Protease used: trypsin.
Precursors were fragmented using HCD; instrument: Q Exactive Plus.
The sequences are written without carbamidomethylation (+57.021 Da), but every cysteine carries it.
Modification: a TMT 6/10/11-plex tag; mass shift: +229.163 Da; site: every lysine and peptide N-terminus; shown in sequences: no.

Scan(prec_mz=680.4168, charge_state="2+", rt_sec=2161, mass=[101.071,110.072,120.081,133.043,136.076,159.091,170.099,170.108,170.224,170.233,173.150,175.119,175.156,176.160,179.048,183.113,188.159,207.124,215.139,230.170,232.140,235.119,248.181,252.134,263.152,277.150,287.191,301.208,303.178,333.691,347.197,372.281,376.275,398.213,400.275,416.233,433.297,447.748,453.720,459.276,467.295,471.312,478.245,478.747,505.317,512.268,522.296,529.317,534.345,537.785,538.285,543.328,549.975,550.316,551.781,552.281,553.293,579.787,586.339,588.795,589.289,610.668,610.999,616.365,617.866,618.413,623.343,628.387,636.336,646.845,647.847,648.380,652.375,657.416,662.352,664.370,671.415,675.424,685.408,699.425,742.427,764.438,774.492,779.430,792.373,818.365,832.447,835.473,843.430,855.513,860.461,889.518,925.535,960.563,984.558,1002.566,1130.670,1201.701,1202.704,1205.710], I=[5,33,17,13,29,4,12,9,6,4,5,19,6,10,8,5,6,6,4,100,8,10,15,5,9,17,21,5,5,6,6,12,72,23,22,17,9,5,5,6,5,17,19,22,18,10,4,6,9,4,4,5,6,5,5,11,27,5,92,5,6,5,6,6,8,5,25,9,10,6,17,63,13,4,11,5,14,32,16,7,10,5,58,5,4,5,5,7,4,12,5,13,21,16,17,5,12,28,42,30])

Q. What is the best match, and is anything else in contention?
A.
  GLADVGLEK (prob. 0.99)

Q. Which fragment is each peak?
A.
376.275: y1
505.317: y2
675.424: y4
774.492: y5
889.518: y6
960.563: y7
287.191: b1
400.275: b2
471.312: b3
586.339: b4
685.408: b5
742.427: b6
855.513: b7
984.558: b8
657.416: y4-H2O
372.281: a2
671.415: prec-H2O^2
230.170: tag ion

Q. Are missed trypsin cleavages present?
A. None were missed.